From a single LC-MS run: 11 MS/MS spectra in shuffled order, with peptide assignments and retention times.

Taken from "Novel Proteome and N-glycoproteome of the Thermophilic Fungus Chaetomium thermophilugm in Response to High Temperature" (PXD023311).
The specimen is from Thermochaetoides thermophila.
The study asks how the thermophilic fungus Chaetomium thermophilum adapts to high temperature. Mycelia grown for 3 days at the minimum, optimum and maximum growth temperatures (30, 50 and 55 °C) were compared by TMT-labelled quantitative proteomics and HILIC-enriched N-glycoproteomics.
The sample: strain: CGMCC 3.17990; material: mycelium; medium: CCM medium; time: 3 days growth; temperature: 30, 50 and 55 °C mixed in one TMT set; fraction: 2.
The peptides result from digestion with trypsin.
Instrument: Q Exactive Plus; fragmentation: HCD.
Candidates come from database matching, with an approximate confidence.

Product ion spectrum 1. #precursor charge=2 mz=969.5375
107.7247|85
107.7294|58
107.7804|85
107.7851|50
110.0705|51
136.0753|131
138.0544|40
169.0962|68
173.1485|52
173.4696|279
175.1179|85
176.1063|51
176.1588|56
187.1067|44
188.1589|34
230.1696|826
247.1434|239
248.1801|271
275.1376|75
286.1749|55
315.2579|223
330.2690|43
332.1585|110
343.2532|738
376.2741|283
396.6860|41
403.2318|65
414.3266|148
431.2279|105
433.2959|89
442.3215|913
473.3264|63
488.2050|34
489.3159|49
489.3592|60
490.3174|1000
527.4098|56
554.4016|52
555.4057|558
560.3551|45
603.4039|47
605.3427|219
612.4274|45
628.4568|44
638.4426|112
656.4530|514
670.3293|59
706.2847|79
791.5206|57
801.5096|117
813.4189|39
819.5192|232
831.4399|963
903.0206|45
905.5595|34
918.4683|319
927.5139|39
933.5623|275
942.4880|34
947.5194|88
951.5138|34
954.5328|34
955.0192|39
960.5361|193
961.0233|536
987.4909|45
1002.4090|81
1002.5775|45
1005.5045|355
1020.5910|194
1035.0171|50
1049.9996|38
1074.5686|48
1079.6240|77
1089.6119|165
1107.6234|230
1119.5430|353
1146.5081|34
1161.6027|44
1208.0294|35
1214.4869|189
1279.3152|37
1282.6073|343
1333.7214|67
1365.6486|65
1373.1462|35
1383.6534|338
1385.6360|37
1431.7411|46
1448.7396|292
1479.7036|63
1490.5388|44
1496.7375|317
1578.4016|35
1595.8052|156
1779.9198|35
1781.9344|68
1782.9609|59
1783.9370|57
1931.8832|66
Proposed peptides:
1. [TMT6plex]-LVLTYNSSPEDGGK[TMT6plex], 0.90
Peak annotations: 136.0753 (imm(Y)) | 230.1696 (tag ion) | 315.2579 (a1) | 343.2532 (b1) | 376.2741 (y1) | 414.3266 (a2) | 433.2959 (y2) | 442.3215 (b2) | 490.3174 (y3) | 527.4098 (a3) | 555.4057 (b3) | 605.3427 (y4) | 628.4568 (a4) | 638.4426 (b4-H2O) | 656.4530 (b4) | 791.5206 (a5) | 801.5096 (b5-H2O) | 819.5192 (b5) | 831.4399 (y6) | 905.5595 (a6) | 918.4683 (y7) | 933.5623 (b6) | 961.0233 (precursor-NH3 2+) | 987.4909 (y8-H2O) | 1002.5775 (b7-H2O) | 1005.5045 (y8) | 1020.5910 (b7) | 1079.6240 (a8) | 1089.6119 (b8-H2O) | 1107.6234 (b8) | 1119.5430 (y9) | 1282.6073 (y10) | 1333.7214 (b10) | 1365.6486 (y11-H2O) | 1383.6534 (y11) | 1448.7396 (b11) | 1479.7036 (y12-NH3) | 1496.7375 (y12) | 1595.8052 (y13)
RT: 23.1 min

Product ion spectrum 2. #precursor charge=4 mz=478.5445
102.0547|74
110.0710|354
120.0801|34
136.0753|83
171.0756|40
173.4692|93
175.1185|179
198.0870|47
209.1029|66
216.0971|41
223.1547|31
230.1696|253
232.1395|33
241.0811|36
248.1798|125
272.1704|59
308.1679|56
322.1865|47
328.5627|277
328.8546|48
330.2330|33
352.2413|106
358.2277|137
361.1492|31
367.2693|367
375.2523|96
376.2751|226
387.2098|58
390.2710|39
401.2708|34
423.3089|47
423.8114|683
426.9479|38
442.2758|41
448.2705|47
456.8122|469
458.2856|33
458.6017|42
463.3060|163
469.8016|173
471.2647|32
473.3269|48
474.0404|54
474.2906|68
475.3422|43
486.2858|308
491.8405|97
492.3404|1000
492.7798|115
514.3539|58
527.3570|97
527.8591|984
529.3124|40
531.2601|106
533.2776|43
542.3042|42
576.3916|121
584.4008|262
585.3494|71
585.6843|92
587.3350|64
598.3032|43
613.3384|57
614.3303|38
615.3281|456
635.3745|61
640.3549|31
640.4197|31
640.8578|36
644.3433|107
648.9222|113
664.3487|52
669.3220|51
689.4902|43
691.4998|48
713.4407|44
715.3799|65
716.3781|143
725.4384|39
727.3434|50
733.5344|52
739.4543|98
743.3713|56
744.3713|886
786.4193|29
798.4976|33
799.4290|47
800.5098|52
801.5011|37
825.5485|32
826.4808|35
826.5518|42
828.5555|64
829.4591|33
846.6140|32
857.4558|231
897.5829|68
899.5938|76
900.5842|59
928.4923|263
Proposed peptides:
1. [TMT6plex]-QQEEIAHIK[TMT6plex]K[TMT6plex], 0.99
Peak annotations: 102.0547 (imm(E)) | 110.0710 (imm(H)) | 209.1029 (int(AH)) | 230.1696 (tag ion) | 322.1865 (int(IAH)) | 328.5627 (y4 3+) | 330.2330 (a1) | 352.2413 (y5 3+) | 358.2277 (b1) | 367.2693 (y2 2+) | 376.2751 (y1) | 423.8114 (y3 2+) | 474.0404 (precursor-H2O 4+) | 474.2906 (precursor-NH3 4+) | 486.2858 (b2) | 492.3404 (y4 2+) | 527.8591 (y5 2+) | 533.2776 (b7 2+) | 584.4008 (y6 2+) | 587.3350 (a3) | 598.3032 (b3-NH3) | 615.3281 (b3) | 648.9222 (y7 2+) | 713.4407 (y8 2+) | 716.3781 (a4) | 727.3434 (b4-NH3) | 733.5344 (y2) | 744.3713 (b4) | 829.4591 (a5) | 846.6140 (y3) | 857.4558 (b5) | 928.4923 (b6)
RT: 12.6 min

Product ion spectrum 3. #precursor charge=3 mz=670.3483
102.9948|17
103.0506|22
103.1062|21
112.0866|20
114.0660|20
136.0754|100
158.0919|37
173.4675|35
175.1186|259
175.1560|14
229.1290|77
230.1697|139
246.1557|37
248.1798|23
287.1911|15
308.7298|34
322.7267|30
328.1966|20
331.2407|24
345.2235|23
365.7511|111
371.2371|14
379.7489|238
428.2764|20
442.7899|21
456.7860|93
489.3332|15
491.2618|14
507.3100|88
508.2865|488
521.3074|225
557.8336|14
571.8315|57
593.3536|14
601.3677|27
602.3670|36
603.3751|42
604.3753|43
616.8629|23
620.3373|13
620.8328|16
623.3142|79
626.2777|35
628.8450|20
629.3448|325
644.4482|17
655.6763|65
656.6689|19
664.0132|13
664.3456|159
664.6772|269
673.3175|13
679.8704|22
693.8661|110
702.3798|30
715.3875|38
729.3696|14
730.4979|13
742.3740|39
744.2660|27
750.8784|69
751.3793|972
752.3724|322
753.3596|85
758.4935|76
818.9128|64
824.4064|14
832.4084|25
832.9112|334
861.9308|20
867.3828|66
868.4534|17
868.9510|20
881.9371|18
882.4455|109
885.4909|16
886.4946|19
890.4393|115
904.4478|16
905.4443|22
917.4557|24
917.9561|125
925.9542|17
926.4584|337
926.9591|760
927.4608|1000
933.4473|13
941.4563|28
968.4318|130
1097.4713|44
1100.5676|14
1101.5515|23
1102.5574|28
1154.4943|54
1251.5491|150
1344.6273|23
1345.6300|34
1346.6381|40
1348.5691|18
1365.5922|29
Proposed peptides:
1. [TMT6plex]-GK[TMT6plex]NPGETDEDYVAR, 0.99
Peak annotations: 112.0866 (imm(R-NH3)) | 136.0754 (imm(Y)) | 158.0919 (y1-NH3) | 175.1186 (y1) | 229.1290 (y2-NH3) | 230.1697 (tag ion) | 246.1557 (y2) | 287.1911 (b1) | 322.7267 (b2 2+) | 328.1966 (y3-NH3) | 345.2235 (y3) | 371.2371 (b3-NH3 2+) | 379.7489 (b3 2+) | 428.2764 (b4 2+) | 456.7860 (b5 2+) | 491.2618 (y4-NH3) | 508.2865 (y4) | 521.3074 (b6 2+) | 571.8315 (b7 2+) | 620.3373 (b8-H2O 2+) | 620.8328 (b8-NH3 2+) | 623.3142 (y5) | 626.2777 (y11 2+) | 629.3448 (b8 2+) | 644.4482 (b2) | 664.3456 (precursor-H2O 3+) | 664.6772 (precursor-NH3 3+) | 693.8661 (b9 2+) | 730.4979 (a3) | 742.3740 (b10-H2O 2+) | 751.3793 (b10 2+) | 758.4935 (b3) | 832.9112 (b11 2+) | 861.9308 (y13 2+) | 867.3828 (y7) | 882.4455 (b12 2+) | 917.9561 (b13 2+) | 968.4318 (y8) | 1097.4713 (y9) | 1154.4943 (y10) | 1251.5491 (y11) | 1348.5691 (y12-NH3) | 1365.5922 (y12)
RT: 11.2 min

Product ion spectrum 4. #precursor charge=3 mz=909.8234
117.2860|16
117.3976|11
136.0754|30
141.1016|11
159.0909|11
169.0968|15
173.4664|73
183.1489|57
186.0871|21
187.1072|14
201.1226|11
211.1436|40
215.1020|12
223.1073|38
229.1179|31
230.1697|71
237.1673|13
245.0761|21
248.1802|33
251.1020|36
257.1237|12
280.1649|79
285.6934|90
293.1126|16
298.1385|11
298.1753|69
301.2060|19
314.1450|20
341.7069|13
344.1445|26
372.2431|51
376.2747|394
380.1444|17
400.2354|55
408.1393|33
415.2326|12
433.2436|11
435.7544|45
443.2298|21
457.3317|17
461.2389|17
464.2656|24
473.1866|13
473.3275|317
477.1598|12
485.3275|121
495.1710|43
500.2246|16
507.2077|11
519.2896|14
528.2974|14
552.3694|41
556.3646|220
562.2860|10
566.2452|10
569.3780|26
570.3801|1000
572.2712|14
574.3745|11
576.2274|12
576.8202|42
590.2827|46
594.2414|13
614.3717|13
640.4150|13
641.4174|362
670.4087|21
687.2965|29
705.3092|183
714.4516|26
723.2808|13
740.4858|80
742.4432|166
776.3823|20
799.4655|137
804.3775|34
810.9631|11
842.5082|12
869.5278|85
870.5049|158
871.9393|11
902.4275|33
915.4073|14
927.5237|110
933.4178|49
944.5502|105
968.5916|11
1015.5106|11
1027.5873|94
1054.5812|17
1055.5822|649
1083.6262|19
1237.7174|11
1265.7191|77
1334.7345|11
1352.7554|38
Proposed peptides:
1. [TMT6plex]-AAIAWGAGQPLSYEDVEVAPPK[TMT6plex], 0.90
Peak annotations: 136.0754 (imm(Y)) | 141.1016 (int(AP-CO)) | 159.0909 (imm(W)) | 169.0968 (int(AP)) | 183.1489 (int(PL-CO)) | 186.0871 (int(GQ)) | 187.1072 (int(DV-CO)) | 201.1226 (int(LS)) | 211.1436 (int(PL)) | 215.1020 (int(DV)) | 223.1073 (int(SY-CO)) | 229.1179 (int(VE)) | 230.1697 (tag ion) | 237.1673 (y2 2+) | 245.0761 (int(ED)) | 251.1020 (int(SY)) | 257.1237 (int(AGQ)) | 280.1649 (int(PLS-H2O)) | 285.6934 (y3 2+) | 293.1126 (int(YE)) | 298.1753 (int(PLS)) | 301.2060 (b1) | 314.1450 (int(GAGQ)) | 344.1445 (int(EDV)) | 372.2431 (b2) | 376.2747 (y1) | 380.1444 (int(SYE)) | 408.1393 (int(YED)) | 457.3317 (a3) | 461.2389 (int(PLSY)) | 473.1866 (int(EDVE)) | 473.3275 (y2) | 485.3275 (b3) | 495.1710 (int(SYED)) | 507.2077 (int(YEDV)) | 552.3694 (y3-H2O) | 556.3646 (b4) | 570.3801 (y3) | 590.2827 (int(PLSYE)) | 641.4174 (y4) | 705.3092 (int(PLSYED)) | 714.4516 (a5) | 740.4858 (y5) | 742.4432 (b5) | 799.4655 (b6) | 842.5082 (a7) | 869.5278 (y6) | 870.5049 (b7) | 927.5237 (b8) | 968.5916 (y7) | 1027.5873 (a9) | 1055.5822 (b9) | 1083.6262 (y8) | 1237.7174 (a11) | 1265.7191 (b11) | 1334.7345 (b12-H2O) | 1352.7554 (b12)
RT: 29.6 min

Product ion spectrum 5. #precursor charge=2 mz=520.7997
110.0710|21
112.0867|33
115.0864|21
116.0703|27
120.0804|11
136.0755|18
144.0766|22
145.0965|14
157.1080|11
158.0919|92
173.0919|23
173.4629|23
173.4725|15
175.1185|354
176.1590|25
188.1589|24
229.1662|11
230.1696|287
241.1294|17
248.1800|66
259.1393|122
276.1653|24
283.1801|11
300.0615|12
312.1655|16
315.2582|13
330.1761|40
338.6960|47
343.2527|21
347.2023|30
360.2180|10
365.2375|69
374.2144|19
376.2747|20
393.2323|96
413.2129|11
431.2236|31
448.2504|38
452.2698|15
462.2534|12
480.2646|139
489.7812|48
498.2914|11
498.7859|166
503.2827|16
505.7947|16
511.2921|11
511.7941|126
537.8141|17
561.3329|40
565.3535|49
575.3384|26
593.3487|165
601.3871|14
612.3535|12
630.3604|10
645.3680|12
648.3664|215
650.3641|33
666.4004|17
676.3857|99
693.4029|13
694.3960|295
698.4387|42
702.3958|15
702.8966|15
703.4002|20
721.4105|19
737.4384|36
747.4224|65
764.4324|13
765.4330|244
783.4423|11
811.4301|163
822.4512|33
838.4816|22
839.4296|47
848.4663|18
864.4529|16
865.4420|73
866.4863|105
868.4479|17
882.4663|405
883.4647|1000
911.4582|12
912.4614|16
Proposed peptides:
1. [TMT6plex]-YSITATR, 0.99
Peak annotations: 112.0867 (imm(R-NH3)) | 136.0755 (imm(Y)) | 145.0965 (int(TA-CO)) | 157.1080 (y1-H2O) | 158.0919 (y1-NH3) | 173.0919 (int(TA)) | 175.1185 (y1) | 230.1696 (tag ion) | 259.1393 (y2-NH3) | 276.1653 (y2) | 330.1761 (y3-NH3) | 347.2023 (y3) | 365.2375 (a1) | 393.2323 (b1) | 431.2236 (y4-NH3) | 448.2504 (y4) | 452.2698 (a2) | 462.2534 (b2-H2O) | 480.2646 (b2) | 511.7941 (precursor-H2O 2+) | 561.3329 (y5) | 565.3535 (a3) | 575.3384 (b3-H2O) | 593.3487 (b3) | 630.3604 (y6-H2O) | 648.3664 (y6) | 666.4004 (a4) | 676.3857 (b4-H2O) | 694.3960 (b4) | 737.4384 (a5) | 747.4224 (b5-H2O) | 765.4330 (b5) | 838.4816 (a6) | 848.4663 (b6-H2O) | 866.4863 (b6)
RT: 13.3 min

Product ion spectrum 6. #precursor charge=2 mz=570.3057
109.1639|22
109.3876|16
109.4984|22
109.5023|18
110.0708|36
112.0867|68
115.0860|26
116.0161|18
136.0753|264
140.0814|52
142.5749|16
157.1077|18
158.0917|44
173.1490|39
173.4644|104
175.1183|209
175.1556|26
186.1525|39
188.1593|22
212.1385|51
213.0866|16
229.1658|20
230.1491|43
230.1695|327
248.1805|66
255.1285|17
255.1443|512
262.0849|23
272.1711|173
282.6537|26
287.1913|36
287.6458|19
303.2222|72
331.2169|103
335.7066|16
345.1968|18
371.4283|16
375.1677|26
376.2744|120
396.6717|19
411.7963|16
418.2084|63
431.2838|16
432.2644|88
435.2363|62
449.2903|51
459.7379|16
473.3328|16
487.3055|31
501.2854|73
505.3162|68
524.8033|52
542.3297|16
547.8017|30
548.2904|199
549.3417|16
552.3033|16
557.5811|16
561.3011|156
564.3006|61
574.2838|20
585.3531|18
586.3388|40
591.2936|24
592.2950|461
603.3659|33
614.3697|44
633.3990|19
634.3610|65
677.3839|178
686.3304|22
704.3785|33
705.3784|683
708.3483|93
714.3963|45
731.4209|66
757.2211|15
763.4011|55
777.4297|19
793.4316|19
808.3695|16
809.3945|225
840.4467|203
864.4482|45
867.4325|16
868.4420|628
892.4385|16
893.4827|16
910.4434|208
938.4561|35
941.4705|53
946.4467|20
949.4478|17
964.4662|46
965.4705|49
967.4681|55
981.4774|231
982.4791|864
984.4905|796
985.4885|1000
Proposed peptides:
1. [TMT6plex]-TTC[Carbamidomethyl]LYPR, 0.99
Peak annotations: 112.0867 (imm(R-NH3)) | 136.0753 (imm(Y)) | 157.1077 (y1-H2O) | 158.0917 (y1-NH3) | 175.1183 (y1) | 230.1695 (tag ion) | 255.1443 (y2-NH3) | 272.1711 (y2) | 303.2222 (a1) | 331.2169 (b1) | 375.1677 (int(TC[Carbamidomethyl]L)) | 418.2084 (y3-NH3) | 432.2644 (b2) | 435.2363 (y3) | 561.3011 (precursor-H2O 2+) | 564.3006 (a3) | 574.2838 (b3-H2O) | 592.2950 (b3) | 677.3839 (a4) | 705.3784 (b4) | 708.3483 (y5) | 809.3945 (y6) | 840.4467 (a5) | 868.4420 (b5)
RT: 14.0 min

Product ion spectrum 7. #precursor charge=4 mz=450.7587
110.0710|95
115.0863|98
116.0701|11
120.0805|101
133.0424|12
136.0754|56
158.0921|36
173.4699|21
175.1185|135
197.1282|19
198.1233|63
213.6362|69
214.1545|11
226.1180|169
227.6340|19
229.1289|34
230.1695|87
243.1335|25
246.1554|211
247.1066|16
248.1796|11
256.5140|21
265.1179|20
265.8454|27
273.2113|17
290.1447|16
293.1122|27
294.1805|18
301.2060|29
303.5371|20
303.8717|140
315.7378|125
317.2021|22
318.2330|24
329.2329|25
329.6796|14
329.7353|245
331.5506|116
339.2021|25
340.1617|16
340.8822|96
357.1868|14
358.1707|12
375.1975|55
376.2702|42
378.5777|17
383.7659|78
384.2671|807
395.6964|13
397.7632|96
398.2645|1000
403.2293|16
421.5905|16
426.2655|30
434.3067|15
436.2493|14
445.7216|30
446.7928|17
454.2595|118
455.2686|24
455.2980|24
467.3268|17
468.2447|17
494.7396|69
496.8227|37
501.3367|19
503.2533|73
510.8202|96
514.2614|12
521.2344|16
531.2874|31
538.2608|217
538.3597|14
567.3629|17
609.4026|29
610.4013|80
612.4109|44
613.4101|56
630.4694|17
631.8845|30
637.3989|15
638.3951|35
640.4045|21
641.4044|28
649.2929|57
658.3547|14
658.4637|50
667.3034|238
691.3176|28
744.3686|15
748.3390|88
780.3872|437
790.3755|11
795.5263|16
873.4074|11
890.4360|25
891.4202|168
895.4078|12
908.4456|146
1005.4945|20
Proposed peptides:
1. [TMT6plex]-AK[TMT6plex]HPQLEYEAR, 0.99
Peak annotations: 110.0710 (imm(H)) | 136.0754 (imm(Y)) | 158.0921 (y1-NH3) | 175.1185 (y1) | 198.1233 (int(PQ-CO)) | 226.1180 (int(PQ)) | 229.1289 (y2-NH3) | 230.1695 (tag ion) | 243.1335 (int(LE)) | 246.1554 (y2) | 265.1179 (int(EY-CO)) | 265.8454 (b3 3+) | 273.2113 (a1) | 293.1122 (int(EY)) | 301.2060 (b1) | 329.7353 (b2 2+) | 339.2021 (int(PQL)) | 340.8822 (b5 3+) | 357.1868 (y3-H2O) | 358.1707 (y3-NH3) | 375.1975 (y3) | 378.5777 (b6 3+) | 398.2645 (b3 2+) | 421.5905 (b7 3+) | 445.7216 (y7-H2O 2+) | 446.7928 (b4 2+) | 468.2447 (int(PQLE)) | 494.7396 (y8-NH3 2+) | 503.2533 (y8 2+) | 510.8202 (b5 2+) | 521.2344 (y4-NH3) | 538.2608 (y4) | 567.3629 (b6 2+) | 630.4694 (a2) | 631.8845 (b7 2+) | 649.2929 (y5-H2O) | 658.4637 (b2) | 667.3034 (y5) | 780.3872 (y6) | 795.5263 (b3) | 890.4360 (y7-H2O) | 891.4202 (y7-NH3) | 908.4456 (y7) | 1005.4945 (y8)
Probably co-isolated: [TMT6plex]-SHFGC[Carbamidomethyl]QIDR (3+), giving 290.1447 (y2) | 403.2293 (y3) | 454.2595 (b2) | 531.2874 (y4) | 691.3176 (y5) | 748.3390 (y6) | 895.4078 (y7)
RT: 9.9 min

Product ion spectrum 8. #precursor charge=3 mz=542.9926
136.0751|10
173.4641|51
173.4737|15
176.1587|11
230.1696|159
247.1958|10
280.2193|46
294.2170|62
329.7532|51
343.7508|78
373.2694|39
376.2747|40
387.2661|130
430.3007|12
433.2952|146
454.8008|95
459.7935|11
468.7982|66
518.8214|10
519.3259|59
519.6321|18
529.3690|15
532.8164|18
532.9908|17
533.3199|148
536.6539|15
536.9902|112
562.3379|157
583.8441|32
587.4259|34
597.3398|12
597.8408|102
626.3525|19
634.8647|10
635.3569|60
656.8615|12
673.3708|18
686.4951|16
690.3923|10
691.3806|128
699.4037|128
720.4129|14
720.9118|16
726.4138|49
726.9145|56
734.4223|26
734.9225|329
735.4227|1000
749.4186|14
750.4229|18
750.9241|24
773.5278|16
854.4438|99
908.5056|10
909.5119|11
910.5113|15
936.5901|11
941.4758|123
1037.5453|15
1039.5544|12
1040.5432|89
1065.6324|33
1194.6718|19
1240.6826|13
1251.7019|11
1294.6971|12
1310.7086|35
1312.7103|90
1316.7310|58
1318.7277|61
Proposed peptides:
1. [TMT6plex]-K[TMT6plex]VSYEEGK[TMT6plex], 0.99
Peak annotations: 136.0751 (imm(Y)) | 230.1696 (tag ion) | 294.2170 (b1 2+) | 343.7508 (b2 2+) | 376.2747 (y1) | 387.2661 (b3 2+) | 433.2952 (y2) | 459.7935 (b4-H2O 2+) | 468.7982 (b4 2+) | 533.3199 (b5 2+) | 536.9902 (precursor-H2O 3+) | 562.3379 (y3) | 587.4259 (b1) | 597.8408 (b6 2+) | 626.3525 (b7 2+) | 673.3708 (y4-H2O) | 686.4951 (b2) | 691.3806 (y4) | 773.5278 (b3) | 854.4438 (y5) | 936.5901 (b4) | 941.4758 (y6) | 1040.5432 (y7) | 1065.6324 (b5) | 1194.6718 (b6) | 1251.7019 (b7)
RT: 11.9 min

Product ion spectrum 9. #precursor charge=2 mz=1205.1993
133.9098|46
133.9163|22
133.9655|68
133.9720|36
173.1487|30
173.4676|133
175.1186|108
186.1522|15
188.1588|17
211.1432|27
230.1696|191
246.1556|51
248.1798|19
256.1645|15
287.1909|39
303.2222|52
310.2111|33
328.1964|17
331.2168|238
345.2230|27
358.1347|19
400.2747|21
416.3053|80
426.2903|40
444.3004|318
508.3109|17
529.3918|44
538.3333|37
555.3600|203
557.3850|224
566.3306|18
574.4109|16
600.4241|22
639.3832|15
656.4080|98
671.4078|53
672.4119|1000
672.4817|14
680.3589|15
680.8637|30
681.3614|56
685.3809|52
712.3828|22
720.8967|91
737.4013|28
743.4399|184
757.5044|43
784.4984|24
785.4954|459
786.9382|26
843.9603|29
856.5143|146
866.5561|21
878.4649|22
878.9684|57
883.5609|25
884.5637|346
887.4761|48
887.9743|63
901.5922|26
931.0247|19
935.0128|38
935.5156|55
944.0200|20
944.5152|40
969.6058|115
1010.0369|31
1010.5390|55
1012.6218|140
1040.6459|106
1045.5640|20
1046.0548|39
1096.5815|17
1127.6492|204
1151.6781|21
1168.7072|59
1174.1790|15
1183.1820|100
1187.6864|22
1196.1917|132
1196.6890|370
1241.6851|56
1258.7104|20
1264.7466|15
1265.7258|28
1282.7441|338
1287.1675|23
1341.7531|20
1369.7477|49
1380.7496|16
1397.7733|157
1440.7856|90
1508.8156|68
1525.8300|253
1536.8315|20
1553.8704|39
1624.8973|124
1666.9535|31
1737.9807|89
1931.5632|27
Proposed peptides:
1. [TMT6plex]-TLLDLVQDNQALLSTPIVAR, 0.99
Peak annotations: 175.1186 (y1) | 211.1432 (int(PI)) | 230.1696 (tag ion) | 246.1556 (y2) | 303.2222 (a1) | 310.2111 (int(PIV)) | 328.1964 (y3-NH3) | 331.2168 (b1) | 345.2230 (y3) | 358.1347 (int(QDN)) | 416.3053 (a2) | 426.2903 (b2-H2O) | 444.3004 (b2) | 529.3918 (a3) | 538.3333 (y5-NH3) | 555.3600 (y5) | 557.3850 (b3) | 639.3832 (y6-NH3) | 656.4080 (y6) | 672.4119 (b4) | 743.4399 (y7) | 757.5044 (a5) | 785.4954 (b5) | 866.5561 (b6-H2O) | 884.5637 (b6) | 969.6058 (y9) | 1012.6218 (b7) | 1040.6459 (y10) | 1127.6492 (b8) | 1151.6781 (y11-NH3) | 1168.7072 (y11) | 1196.1917 (precursor-H2O 2+) | 1196.6890 (precursor-NH3 2+) | 1241.6851 (b9) | 1265.7258 (y12-NH3) | 1282.7441 (y12) | 1341.7531 (a10) | 1369.7477 (b10) | 1380.7496 (y13-NH3) | 1397.7733 (y13) | 1440.7856 (b11) | 1508.8156 (y14-NH3) | 1525.8300 (y14) | 1536.8315 (b12-NH3) | 1553.8704 (b12) | 1624.8973 (y15) | 1666.9535 (b13) | 1737.9807 (y16)
RT: 35.1 min

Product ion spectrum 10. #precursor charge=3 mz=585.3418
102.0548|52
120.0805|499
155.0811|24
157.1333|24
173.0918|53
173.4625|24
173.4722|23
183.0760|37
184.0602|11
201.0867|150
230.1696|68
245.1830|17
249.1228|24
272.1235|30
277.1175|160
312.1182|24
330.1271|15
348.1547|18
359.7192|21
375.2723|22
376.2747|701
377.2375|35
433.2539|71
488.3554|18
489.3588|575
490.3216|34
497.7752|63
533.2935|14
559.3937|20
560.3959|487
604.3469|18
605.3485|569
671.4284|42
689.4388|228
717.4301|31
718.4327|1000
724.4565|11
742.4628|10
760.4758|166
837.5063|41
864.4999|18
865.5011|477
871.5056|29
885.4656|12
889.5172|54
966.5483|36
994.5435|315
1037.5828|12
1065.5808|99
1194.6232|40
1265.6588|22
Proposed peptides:
1. [TMT6plex]-FIDIFEAEAIK[TMT6plex], 0.99
Peak annotations: 102.0548 (imm(E)) | 120.0805 (imm(F)) | 173.0918 (int(EA-CO)) | 183.0760 (int(EA-H2O)) | 201.0867 (int(EA)) | 230.1696 (tag ion) | 245.1830 (y2 2+) | 249.1228 (int(FE-CO)) | 272.1235 (int(AEA)) | 277.1175 (int(FE)) | 312.1182 (int(EAE-H2O)) | 330.1271 (int(EAE)) | 348.1547 (int(FEA)) | 376.2747 (y1) | 377.2375 (b1) | 489.3588 (y2) | 490.3216 (b2) | 560.3959 (y3) | 605.3485 (b3) | 671.4284 (y4-H2O) | 689.4388 (y4) | 718.4327 (b4) | 742.4628 (y5-H2O) | 760.4758 (y5) | 837.5063 (a5) | 865.5011 (b5) | 871.5056 (y6-H2O) | 889.5172 (y6) | 966.5483 (a6) | 994.5435 (b6) | 1037.5828 (a7) | 1065.5808 (b7) | 1194.6232 (b8) | 1265.6588 (b9)
RT: 34.6 min

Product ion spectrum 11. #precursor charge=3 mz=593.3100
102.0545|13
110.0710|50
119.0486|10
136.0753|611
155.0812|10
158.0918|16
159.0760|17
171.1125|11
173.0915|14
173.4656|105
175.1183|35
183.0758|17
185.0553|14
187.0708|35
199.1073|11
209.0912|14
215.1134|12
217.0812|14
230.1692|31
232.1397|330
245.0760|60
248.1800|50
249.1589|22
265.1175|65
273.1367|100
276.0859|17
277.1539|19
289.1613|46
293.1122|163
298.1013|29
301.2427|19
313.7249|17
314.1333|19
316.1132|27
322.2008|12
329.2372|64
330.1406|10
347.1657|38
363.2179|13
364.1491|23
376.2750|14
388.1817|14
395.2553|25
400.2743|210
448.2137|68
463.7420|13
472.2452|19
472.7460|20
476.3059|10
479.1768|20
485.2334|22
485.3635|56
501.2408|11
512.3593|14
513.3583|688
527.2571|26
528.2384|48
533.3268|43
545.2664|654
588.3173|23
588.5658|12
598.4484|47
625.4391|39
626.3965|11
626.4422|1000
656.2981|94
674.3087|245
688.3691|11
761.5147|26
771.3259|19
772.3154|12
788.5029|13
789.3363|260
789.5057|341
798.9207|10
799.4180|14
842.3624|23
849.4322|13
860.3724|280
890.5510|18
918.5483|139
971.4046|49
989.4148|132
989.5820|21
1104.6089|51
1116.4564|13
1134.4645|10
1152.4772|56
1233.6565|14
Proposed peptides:
1. [TMT6plex]-VAIIYEADEPTDGR, 0.99
Peak annotations: 102.0545 (imm(E)) | 136.0753 (imm(Y)) | 158.0918 (y1-NH3) | 159.0760 (int(AD-CO)) | 171.1125 (int(PT-CO)) | 175.1183 (y1) | 187.0708 (int(AD)) | 199.1073 (int(PT)) | 215.1134 (y2-NH3) | 217.0812 (int(TD)) | 230.1692 (tag ion) | 232.1397 (y2) | 245.0760 (int(DE)) | 249.1589 (int(IY-CO)) | 265.1175 (int(YE-CO)) | 273.1367 (y5 2+) | 277.1539 (int(IY)) | 293.1122 (int(YE)) | 298.1013 (int(EAD-H2O)) | 301.2427 (a1) | 314.1333 (int(PTD)) | 316.1132 (int(EAD)) | 329.2372 (b1) | 330.1406 (y3-NH3) | 347.1657 (y3) | 364.1491 (int(YEA)) | 400.2743 (b2) | 448.2137 (y4) | 479.1768 (int(YEAD)) | 485.3635 (a3) | 513.3583 (b3) | 527.2571 (y5-H2O) | 528.2384 (y5-NH3) | 545.2664 (y5) | 598.4484 (a4) | 626.4422 (b4) | 656.2981 (y6-H2O) | 674.3087 (y6) | 761.5147 (a5) | 771.3259 (y7-H2O) | 772.3154 (y7-NH3) | 789.3363 (y7) | 789.5057 (b5) | 842.3624 (y8-H2O) | 860.3724 (y8) | 890.5510 (a6) | 918.5483 (b6) | 971.4046 (y9-H2O) | 989.4148 (y9) | 989.5820 (b7) | 1104.6089 (b8) | 1134.4645 (y10-H2O) | 1152.4772 (y10) | 1233.6565 (b9)
RT: 22.9 min